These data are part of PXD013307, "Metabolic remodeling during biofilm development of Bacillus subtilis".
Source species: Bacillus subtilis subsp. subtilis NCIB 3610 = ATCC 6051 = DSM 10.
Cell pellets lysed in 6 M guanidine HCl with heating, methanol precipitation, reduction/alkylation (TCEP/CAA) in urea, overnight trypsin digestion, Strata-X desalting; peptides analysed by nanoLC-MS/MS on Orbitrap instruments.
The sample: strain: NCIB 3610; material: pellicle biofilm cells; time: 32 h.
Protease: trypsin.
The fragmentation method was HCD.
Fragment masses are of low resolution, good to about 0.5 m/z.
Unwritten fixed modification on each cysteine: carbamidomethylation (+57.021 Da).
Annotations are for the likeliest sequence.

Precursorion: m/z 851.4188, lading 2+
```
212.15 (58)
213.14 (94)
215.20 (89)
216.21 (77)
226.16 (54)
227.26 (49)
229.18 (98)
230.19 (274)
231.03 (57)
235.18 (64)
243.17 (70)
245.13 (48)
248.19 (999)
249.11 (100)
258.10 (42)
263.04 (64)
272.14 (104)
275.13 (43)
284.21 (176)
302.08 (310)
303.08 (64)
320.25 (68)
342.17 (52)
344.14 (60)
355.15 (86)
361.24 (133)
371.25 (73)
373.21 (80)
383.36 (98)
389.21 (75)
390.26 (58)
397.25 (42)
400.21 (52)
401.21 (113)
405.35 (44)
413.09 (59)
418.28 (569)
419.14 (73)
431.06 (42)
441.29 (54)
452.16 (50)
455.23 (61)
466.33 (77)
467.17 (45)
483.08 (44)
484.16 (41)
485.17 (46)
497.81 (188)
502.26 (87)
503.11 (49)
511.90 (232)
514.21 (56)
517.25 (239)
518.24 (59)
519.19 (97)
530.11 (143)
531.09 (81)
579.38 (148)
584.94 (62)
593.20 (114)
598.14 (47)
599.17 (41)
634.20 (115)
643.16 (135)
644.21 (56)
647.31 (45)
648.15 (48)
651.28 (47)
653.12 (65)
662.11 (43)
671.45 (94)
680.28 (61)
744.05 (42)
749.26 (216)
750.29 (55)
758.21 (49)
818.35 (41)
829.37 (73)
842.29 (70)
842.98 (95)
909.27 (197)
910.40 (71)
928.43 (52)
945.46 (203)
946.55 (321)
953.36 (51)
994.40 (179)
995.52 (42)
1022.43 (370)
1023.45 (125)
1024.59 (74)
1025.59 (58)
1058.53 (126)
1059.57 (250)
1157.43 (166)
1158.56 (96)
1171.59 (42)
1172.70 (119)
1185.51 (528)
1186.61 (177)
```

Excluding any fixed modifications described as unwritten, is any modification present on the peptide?
None to report.

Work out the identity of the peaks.
y2 (248.19), y3 (361.24), y4 (418.28), y5 (517.25), y7++ (397.25), b4 (519.19), b5 (634.20), b6 (749.26), b7 (909.27), b8 (1022.43), b8++ (511.90), b9 (1185.51), b9++ (593.20), b11++ (671.45), y2-H2O (230.19), y4-H2O (400.21), y4-NH3 (401.21), b4-NH3 (502.26), a8 (994.40), y4 M+1 (419.14), y5 M+1 (518.24), b6 M+1 (750.29), b7 M+1 (910.40), b8 M+1 (1023.45), b9 M+1 (1186.61)

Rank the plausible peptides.
TNFRDDCLYVGITK, 0.99

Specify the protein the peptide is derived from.
NAD kinase 2 (nadK2, O34934), residues 62 to 75.

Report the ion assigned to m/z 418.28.
m/z 418.28 = y4; the last 4 residues (GITK), charge 1+.

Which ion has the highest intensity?
The annotation at m/z 248.19 is y2, which stands for the last 2 residues (TK), charge 1+.